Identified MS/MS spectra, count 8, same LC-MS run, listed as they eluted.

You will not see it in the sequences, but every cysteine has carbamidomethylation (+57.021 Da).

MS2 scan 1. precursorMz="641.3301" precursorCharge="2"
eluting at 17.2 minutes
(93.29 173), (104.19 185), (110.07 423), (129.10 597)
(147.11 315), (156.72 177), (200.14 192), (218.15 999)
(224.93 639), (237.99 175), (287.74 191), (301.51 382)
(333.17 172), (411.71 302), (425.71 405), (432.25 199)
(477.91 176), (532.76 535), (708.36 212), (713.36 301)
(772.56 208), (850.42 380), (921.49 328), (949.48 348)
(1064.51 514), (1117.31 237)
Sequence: LGADRAEHVDAK, 0.90
Chemical formula: C53H88N18O19
Theoretical neutral mass: 1280.6473 Da
Cleavages seen: 5 of 11
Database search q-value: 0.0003
Precursor neutral mass: 1280.646 Da
Fragment ions: y1 at 147.11, y2 at 218.15, y3 at 333.17, y4 at 432.25, b7 at 713.36, b8 at 850.42, b8 2+ at 425.71, b9 at 949.48, b10 at 1064.51, b10 2+ at 532.76, y1-H2O at 129.10, a9 at 921.49, H immonium at 110.07

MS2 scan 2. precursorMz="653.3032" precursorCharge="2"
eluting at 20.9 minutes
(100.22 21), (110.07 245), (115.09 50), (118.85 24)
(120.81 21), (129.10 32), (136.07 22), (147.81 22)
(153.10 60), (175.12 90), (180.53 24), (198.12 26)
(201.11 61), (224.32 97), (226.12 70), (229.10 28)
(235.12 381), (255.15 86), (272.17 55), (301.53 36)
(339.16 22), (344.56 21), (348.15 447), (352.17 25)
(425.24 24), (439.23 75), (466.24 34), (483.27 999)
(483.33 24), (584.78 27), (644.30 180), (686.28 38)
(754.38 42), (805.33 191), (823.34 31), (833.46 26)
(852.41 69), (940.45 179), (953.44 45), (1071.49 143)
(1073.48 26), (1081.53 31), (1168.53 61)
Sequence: HPMGEGVDPNPR, 0.99
Chemical formula: C54H84N18O18S
Theoretical neutral mass: 1304.5932 Da
Cleavages seen: 7 of 11
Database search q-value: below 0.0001
Precursor neutral mass: 1304.592 Da
Fragment ions: y1 at 175.12, y2 at 272.17, y4 at 483.27, y7 at 754.38, y9 at 940.45, y10 at 1071.49, y11 at 1168.53, y11 2+ at 584.78, b2 at 235.12, b8 at 823.34, y2-NH3 at 255.15, y4-NH3 at 466.24, b3-H2O at 348.15, b8-H2O at 805.33, precursor-H2O 2+ at 644.30, int PM-CO at 201.11, int PM at 229.10, H immonium at 110.07

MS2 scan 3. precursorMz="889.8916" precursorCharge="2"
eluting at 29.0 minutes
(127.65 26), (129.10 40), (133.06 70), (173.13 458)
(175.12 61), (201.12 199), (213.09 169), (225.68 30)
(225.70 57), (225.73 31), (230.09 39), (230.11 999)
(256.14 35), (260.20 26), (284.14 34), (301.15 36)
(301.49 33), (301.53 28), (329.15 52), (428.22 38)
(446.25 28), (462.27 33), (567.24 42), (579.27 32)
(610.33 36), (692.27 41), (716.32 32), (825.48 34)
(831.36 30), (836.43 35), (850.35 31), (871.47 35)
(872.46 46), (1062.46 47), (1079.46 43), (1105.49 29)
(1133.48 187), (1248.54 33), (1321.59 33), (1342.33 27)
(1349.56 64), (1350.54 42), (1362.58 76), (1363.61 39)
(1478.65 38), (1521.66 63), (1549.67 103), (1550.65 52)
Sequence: TVTDPWSAHHDSSGAPN, 0.90
Chemical formula: C75H107N23O28
Theoretical neutral mass: 1777.7656 Da
Cleavages seen: 6 of 16
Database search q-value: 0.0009
Precursor neutral mass: 1777.769 Da
Fragment ions: y1 at 133.06, y2 at 230.11, y3 at 301.15, y11 at 1079.46, y13 at 1362.58, b2 at 201.12, b14 at 1478.65, b15 at 1549.67, y2-NH3 at 213.09, a2 at 173.13, int PW-CO at 256.14, int PW at 284.14, int PWSAH at 579.27, int PWSAHH at 716.32

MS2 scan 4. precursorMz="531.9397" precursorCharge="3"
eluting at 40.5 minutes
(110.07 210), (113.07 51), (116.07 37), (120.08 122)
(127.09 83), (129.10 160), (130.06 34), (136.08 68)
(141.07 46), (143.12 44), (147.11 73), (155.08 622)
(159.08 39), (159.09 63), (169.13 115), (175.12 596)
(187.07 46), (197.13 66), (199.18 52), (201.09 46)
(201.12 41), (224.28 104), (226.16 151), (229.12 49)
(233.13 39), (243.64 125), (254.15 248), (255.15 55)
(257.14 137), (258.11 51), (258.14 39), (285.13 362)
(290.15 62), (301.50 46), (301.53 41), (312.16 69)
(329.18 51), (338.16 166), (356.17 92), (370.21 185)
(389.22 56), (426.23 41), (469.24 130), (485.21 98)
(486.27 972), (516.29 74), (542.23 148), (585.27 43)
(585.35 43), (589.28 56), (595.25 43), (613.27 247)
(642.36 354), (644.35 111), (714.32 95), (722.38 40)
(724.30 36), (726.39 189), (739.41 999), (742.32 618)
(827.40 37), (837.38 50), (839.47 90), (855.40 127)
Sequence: HFAEGAELPGVPVDR, 0.99
Chemical formula: C71H108N20O22
Theoretical neutral mass: 1592.7947 Da
Cleavages seen: 12 of 14
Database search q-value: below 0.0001
Precursor neutral mass: 1592.797 Da
Fragment ions: y1 at 175.12, y2 at 290.15, y3 at 389.22, y4 at 486.27, y4 2+ at 243.64, y6 at 642.36, y7 at 739.41, y7 2+ at 370.21, b2 at 285.13, b3 at 356.17, b4 at 485.21, b5 at 542.23, b6 at 613.27, b7 at 742.32, b8 at 855.40, y4-NH3 at 469.24, y7-NH3 at 722.38, b3-H2O at 338.16, b7-H2O at 724.30, a2 at 257.14, a7 at 714.32, a8 at 827.40, int PG-CO at 127.09, int PG at 155.08, int EG-CO at 159.08, int VP-CO at 169.13, int EG at 187.07, int VP at 197.13, int AE at 201.09, int PGV at 254.15, int AEG at 258.11, int PVD at 312.16, H immonium at 110.07, F immonium at 120.08

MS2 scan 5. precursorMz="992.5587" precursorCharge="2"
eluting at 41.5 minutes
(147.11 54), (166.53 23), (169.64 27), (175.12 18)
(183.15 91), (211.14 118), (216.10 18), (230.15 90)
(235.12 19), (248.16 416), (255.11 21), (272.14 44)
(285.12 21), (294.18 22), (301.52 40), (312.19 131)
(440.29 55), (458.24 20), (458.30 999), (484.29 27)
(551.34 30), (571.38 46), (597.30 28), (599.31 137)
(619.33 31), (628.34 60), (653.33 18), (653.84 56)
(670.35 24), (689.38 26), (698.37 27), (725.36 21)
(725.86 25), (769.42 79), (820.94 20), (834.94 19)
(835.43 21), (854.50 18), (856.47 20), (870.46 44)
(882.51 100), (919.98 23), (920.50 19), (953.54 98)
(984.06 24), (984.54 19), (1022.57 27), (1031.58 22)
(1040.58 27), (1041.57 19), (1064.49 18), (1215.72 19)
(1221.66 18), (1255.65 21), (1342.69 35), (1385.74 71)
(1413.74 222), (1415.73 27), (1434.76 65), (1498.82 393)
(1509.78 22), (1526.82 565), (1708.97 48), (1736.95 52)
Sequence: LVRDDAVLASNTSAIPITK, 0.99
Chemical formula: C86H150N24O29
Theoretical neutral mass: 1983.1001 Da
Cleavages seen: 13 of 18
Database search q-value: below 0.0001
Precursor neutral mass: 1983.103 Da
Fragment ions: y1 at 147.11, y2 at 248.16, y4 at 458.30, y5 at 571.38, y10 at 1031.58, b4 at 484.29, b5 at 599.31, b6 at 670.35, b7 at 769.42, b8 at 882.51, b9 at 953.54, b10 at 1040.58, b12 2+ at 628.34, b13 at 1342.69, b14 at 1413.74, b15 at 1526.82, b17 at 1736.95, y2-H2O at 230.15, y4-H2O at 440.29, b6-NH3 at 653.33, b10-H2O at 1022.57, b12-H2O 2+ at 619.33, b14-H2O 2+ at 698.37, b15-NH3 at 1509.78, a14 at 1385.74, a15 at 1498.82, a17 at 1708.97, precursor-NH3 2+ at 984.06, int IP-CO at 183.15, int IP at 211.14, int NT at 216.10, int RD at 272.14, int PIT-H2O at 294.18, int PIT at 312.19

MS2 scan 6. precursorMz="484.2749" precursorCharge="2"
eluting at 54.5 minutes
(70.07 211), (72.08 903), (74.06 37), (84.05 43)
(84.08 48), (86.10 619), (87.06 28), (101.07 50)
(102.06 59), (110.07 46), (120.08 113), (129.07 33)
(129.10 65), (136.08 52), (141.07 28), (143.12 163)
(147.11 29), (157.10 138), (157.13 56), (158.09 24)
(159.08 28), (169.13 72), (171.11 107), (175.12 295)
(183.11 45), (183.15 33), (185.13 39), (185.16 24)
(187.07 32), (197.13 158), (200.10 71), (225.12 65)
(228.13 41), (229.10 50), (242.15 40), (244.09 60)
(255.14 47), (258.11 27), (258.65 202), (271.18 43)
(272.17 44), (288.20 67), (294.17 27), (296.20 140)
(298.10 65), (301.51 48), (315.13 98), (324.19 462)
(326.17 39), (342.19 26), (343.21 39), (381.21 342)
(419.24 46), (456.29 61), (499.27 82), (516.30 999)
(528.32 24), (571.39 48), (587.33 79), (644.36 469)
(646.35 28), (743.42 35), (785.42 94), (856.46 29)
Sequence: [Gln->pyro-Glu]-QLVGAPMLR, 0.99
Chemical formula: C43H74N12O11S
Theoretical neutral mass: 966.5321 Da
Cleavages seen: 7 of 8
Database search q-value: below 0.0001
Precursor neutral mass: 966.535 Da
Fragment ions: y1 at 175.12, y2 at 288.20, y3 at 419.24, y4 at 516.30, y4 2+ at 258.65, y5 at 587.33, y5 2+ at 294.17, y6 at 644.36, y7 at 743.42, b2 at 225.12, b3 at 324.19, b4 at 381.21, y1-NH3 at 158.09, y2-NH3 at 271.18, y4-NH3 at 499.27, a1 at 84.05, a2 at 197.13, a3 at 296.20, int GA at 129.07, int VG-CO at 129.10, int VG at 157.10, int VGA at 228.13, int PM at 229.10, int PML at 342.19, P immonium at 70.07, V immonium at 72.08, L/I immonium at 86.10, Q immonium at 101.07

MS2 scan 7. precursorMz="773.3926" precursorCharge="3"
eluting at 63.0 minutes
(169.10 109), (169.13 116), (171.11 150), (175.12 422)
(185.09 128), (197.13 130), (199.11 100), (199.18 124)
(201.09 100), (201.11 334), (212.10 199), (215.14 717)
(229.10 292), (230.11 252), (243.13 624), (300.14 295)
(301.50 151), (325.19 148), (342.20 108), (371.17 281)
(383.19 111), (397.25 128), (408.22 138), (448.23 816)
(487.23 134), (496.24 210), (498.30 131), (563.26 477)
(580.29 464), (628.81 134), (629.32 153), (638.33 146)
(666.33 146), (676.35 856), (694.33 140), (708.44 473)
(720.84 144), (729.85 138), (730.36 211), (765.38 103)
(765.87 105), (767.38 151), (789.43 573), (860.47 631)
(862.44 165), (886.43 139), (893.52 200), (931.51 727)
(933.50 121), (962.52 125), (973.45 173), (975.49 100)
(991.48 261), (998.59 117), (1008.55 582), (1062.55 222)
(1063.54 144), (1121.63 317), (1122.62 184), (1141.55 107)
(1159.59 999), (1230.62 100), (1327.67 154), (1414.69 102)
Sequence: GATLWHTHSPAPMAAILDAMAR, 0.99
Chemical formula: C102H160N30O28S2
Theoretical neutral mass: 2317.1460 Da
Cleavages seen: 14 of 21
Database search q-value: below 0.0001
Precursor neutral mass: 2317.156 Da
Fragment ions: y1 at 175.12, y4 at 448.23, y5 at 563.26, y6 at 676.35, y7 at 789.43, y8 at 860.47, y9 at 931.51, y10 at 1062.55, y12 at 1230.62, y13 at 1327.67, b3 at 230.11, b6 at 666.33, b7 at 767.38, b9 at 991.48, b9 2+ at 496.24, b11 at 1159.59, b11 2+ at 580.29, b12 2+ at 628.81, b13 2+ at 694.33, b14 2+ at 729.85, b15 2+ at 765.38, b3-H2O at 212.10, b4-H2O at 325.19, b8-H2O at 886.43, b9-H2O at 973.45, b9-H2O 2+ at 487.23, b11-H2O at 1141.55, b14-H2O 2+ at 720.84, b21-H2O 2+ at 1063.54, int PA at 169.10, int SP at 185.09, int TL-H2O at 197.13, int PM-CO at 201.11, int TL at 215.14, int PM at 229.10, int ILD at 342.20, int APMA at 371.17

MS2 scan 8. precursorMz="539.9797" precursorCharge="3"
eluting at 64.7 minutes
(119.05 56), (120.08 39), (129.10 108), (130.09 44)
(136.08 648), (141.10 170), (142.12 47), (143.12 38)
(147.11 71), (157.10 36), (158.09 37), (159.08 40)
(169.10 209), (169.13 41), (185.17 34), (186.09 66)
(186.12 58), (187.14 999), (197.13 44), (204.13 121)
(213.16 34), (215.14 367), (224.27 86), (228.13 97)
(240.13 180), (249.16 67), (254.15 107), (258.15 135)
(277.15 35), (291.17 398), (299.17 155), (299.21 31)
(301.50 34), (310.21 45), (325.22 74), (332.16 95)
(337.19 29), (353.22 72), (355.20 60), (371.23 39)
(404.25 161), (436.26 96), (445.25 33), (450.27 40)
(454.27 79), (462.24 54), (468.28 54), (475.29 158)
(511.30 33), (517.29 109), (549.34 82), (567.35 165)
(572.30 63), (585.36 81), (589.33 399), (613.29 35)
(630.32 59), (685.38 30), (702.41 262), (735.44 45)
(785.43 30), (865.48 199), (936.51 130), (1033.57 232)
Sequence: TLVGTLPAYLNALSGK, 0.99
Chemical formula: C74H124N18O22
Theoretical neutral mass: 1616.9138 Da
Cleavages seen: 12 of 15
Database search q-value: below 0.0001
Precursor neutral mass: 1616.917 Da
Fragment ions: y1 at 147.11, y2 at 204.13, y3 at 291.17, y4 at 404.25, y5 at 475.29, y6 at 589.33, y7 at 702.41, y8 at 865.48, y9 at 936.51, y10 at 1033.57, y10 2+ at 517.29, b2 at 215.14, b4 at 371.23, b6 at 585.36, y1-H2O at 129.10, y1-NH3 at 130.09, y2-H2O at 186.12, y6-NH3 at 572.30, y7-NH3 at 685.38, b2-H2O at 197.13, b4-H2O at 353.22, b5-H2O at 454.27, b6-H2O at 567.35, b8-H2O at 735.44, a2 at 187.14, int PA-CO at 141.10, int VG at 157.10, int NA-CO at 158.09, int GT at 159.08, int PA at 169.10, int LV-CO at 185.17, int NA at 186.09, int LV at 213.16, int LN at 228.13, int VGT-H2O at 240.13, int YL-CO at 249.16, int VGT at 258.15, int YL at 277.15, int LNA at 299.17, int PAY at 332.16, int LPAY at 445.25, int AYLN at 462.24, int PAYLNA at 630.32, Y immonium at 136.08

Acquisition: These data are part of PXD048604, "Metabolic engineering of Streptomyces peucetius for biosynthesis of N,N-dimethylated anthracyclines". The sample comes from Streptomyces peucetius subsp. caesius. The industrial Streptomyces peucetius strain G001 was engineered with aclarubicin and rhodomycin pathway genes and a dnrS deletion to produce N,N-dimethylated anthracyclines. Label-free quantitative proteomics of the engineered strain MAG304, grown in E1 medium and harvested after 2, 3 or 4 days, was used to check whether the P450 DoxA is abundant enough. Digest: trypsin. The measurements used Q Exactive HF as the mass spectrometer and HCD for fragmentation.